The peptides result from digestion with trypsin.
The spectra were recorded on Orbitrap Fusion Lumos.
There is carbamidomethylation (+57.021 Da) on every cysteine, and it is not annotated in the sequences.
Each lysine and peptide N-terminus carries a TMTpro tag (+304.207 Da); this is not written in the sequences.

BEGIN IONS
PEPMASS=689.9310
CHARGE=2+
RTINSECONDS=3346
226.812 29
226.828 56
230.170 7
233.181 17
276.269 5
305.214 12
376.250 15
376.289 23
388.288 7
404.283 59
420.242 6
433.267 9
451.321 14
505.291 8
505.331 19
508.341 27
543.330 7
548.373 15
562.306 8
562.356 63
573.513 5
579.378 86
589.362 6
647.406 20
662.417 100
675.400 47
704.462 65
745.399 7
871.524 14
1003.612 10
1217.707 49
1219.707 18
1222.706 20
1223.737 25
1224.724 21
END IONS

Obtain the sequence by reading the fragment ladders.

Precursor m/z = 689.9310, charge = 2+, neutral mass = 1377.847 Da.

y-ion series, C-terminus onward, starting at 19.018 (water plus a proton):
y1 451.321: +432.303 = K(+304.21)
y2 508.341: +57.020 = G
y4 704.462: +196.121 = a gap that could be P + V
y ion 1003.612: +299.150 = a gap that could be L/I + W
Interval from the last y ion to the full peptide (MH+): 375.24 = A with the terminal +304.21

b series, N-terminal residue first, counted from a proton (1.007):
b1 376.250: +375.243 = A with the terminal +304.21
b2 505.291: +129.041 = tentatively E
b3 562.306: +57.015 = G
b4 675.400: +113.094 = L/I
b6 871.524: +196.124 = a gap that could be P + V
From the end of the b ladder to the whole peptide (MH+, less water): 489.32 = a gap that could be G + K(+304.21)

So far the sequence reads A{129.041}GL{196.124}GK, with masses in place of the unread parts. L = Leu or Ile.

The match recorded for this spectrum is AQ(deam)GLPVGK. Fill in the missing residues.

The gap of 129.041 is Q(deam), calculated 129.043.
The gap of 196.124 is PV, calculated 196.121.
Peptide mass: 1377.848 Da (calculated).

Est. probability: 99%
Fragment assignments:
451.321 → y_1
508.341 → y_2
704.462 → y_4
1003.612 → y_7
376.250 → b_1
505.291 → b_2
562.306 → b_3
675.400 → b_4
871.524 → b_6
647.406 → a_4
305.214 → whole tag